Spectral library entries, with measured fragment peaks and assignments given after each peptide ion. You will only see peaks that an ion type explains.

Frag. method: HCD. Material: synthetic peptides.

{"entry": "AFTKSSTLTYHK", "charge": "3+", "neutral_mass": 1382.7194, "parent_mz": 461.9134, "ions": [[110.071, 94, "imm H"], [120.081, 524, "imm F"], [129.102, 413, "y1-18"], [147.113, 103, "y1"], [191.118, 989, "a2"], [212.140, 60, "internal-TK-18"], [219.113, 308, "b2"], [230.150, 239, "internal-TK"], [266.161, 118, "y2-18"], [274.645, 138, "y4^2+"], [284.172, 293, "y2"], [301.129, 90, "internal-YH"], [331.187, 111, "y5^2+"], [402.176, 147, "internal-TYH"], [438.234, 181, "y11^3+"], [447.235, 248, "y3"], [455.911, 304, "prec-18^3+"], [523.786, 65, "y9-18^2+"], [530.272, 91, "y4-18"], [532.790, 237, "y9^2+"], [548.283, 950, "y4"], [574.308, 301, "y10-18^2+"], [583.314, 1000, "y10^2+"], [604.310, 60, "b6-18"], [622.321, 58, "b6"], [647.844, 127, "y11-18^2+"], [656.849, 467, "y11^2+"], [661.367, 291, "y5"], [705.356, 282, "b7-18"], [723.366, 292, "b7"], [762.414, 58, "y6"], [849.448, 89, "y7"], [918.467, 88, "y8-18"], [936.477, 451, "y8"]]}
Confidence in the match: 0.99

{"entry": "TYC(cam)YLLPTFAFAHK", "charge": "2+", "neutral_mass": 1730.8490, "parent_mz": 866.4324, "ions": [[133.043, 301, "imm C(cam)"], [136.076, 67, "imm Y"], [237.123, 350, "a2"], [265.118, 159, "b2"], [266.161, 79, "y2-18"], [277.154, 40, "internal-YL"], [284.172, 162, "y2"], [296.106, 193, "internal-YC(cam)-28"], [324.101, 321, "internal-YC(cam)"], [346.176, 45, "internal-PTF"], [355.209, 124, "y3"], [407.139, 52, "b3-18"], [417.213, 63, "internal-PTFA"], [425.149, 274, "b3"], [437.184, 308, "internal-C(cam)YL"], [487.165, 54, "internal-YC(cam)Y"], [502.277, 126, "y4"], [564.282, 61, "internal-PTFAF"], [570.203, 48, "b4-18"], [573.316, 76, "y5"], [588.211, 77, "b4"], [635.319, 96, "internal-PTFAFA"], [673.301, 49, "a5"], [683.286, 82, "b5-18"], [701.295, 58, "b5"], [720.386, 66, "y6"], [821.430, 45, "y7"], [900.474, 99, "y8-18"], [918.483, 1000, "y8"], [1031.568, 302, "y9"], [1144.651, 165, "y10"], [1307.714, 114, "y11"], [1467.747, 56, "y12"]]}
Confidence in the match: 0.99